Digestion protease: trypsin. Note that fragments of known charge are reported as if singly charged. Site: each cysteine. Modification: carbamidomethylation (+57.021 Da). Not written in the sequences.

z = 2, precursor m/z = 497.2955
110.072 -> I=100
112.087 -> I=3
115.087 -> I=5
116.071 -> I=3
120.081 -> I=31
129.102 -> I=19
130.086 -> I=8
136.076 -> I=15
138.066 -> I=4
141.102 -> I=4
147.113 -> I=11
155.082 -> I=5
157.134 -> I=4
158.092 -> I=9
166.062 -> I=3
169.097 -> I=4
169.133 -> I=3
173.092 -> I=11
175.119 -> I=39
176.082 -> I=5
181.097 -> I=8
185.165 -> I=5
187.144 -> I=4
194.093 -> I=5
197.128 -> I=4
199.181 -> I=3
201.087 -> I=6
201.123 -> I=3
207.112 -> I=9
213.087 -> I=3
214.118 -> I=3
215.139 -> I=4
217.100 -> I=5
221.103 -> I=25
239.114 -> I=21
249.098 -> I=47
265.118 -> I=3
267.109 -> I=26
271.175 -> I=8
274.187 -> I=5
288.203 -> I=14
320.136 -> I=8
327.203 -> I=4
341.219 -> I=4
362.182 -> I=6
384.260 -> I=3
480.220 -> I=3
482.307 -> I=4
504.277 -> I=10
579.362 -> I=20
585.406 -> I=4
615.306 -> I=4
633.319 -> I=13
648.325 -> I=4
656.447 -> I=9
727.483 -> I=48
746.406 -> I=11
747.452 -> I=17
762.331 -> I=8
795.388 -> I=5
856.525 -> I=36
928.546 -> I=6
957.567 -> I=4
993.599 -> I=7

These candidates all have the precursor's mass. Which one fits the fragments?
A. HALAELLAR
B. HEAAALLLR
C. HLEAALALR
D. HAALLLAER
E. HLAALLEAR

Candidate B.

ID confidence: near certain, 99%
Identified fragments:
175.119  y1
288.203  y2
585.406  y5
656.447  y6
727.483  y7
856.525  y8
267.109  b2
480.220  b5
158.092  y1-17
271.175  y2-17
384.260  y3-17
249.098  b2-18
320.136  b3-18
239.114  a2
173.092  internal EA-28
201.087  internal EA
214.118  internal AAA
327.203  internal AAAL
110.072  Imm-H
112.087  Imm-R-17